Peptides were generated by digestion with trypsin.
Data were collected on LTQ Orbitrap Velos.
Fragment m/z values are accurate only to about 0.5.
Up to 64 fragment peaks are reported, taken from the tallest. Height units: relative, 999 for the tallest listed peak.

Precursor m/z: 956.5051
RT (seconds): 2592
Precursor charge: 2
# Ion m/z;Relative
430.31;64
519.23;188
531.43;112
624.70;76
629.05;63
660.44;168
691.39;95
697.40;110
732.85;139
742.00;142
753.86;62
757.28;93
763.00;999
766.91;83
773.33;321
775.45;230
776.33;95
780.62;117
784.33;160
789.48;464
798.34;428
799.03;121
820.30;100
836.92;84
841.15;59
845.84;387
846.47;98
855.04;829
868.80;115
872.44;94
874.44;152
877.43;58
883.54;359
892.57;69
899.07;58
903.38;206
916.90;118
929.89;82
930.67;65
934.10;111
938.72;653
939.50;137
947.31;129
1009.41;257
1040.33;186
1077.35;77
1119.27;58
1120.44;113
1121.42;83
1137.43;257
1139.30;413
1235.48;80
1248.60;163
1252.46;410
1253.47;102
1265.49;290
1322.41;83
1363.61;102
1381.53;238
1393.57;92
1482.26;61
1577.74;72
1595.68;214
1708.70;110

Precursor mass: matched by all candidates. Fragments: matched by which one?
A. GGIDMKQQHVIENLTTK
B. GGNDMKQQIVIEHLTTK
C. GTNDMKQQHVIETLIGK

Option C.

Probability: 99%
Fragment assignments: 763.00 [y13(2+)]; 855.04 [b15(2+)]; 798.34 [b14(2+)]; 1139.30 [b10]; 1252.46 [b11]; 883.54 [b16(2+)]; 773.33 [y7]; 1265.49 [y11]; 1009.41 [y9]; 1137.43 [y10]; 1381.53 [b12]; 775.45 [b7]; 1595.68 [b14]; 903.38 [b8]; 519.23 [b5]; 1040.33 [b9]; 660.44 [y6]; 1248.60 [y11-NH3]; 742.00 [b13(2+)]; 947.31 [p-H2O(2+)]; 1120.44 [y10-NH3]; 531.43 [y5]; 1708.70 [b15]; 697.40 [y12(2+)]; 1253.47 [b11 M+1]; 1363.61 [b12-H2O]; 820.30 [y14(2+)]; 776.33 [b7 M+1]; 691.39 [b12(2+)]; 872.44 [y8]; 757.28 [b7-H2O]; 1393.57 [y12]; 1235.48 [b11-NH3]; 1577.74 [b14-H2O]; 430.31 [y4]; 629.05 [b6-H2O]; 753.86 [y13-H2O(2+)]; 877.43 [y15(2+)]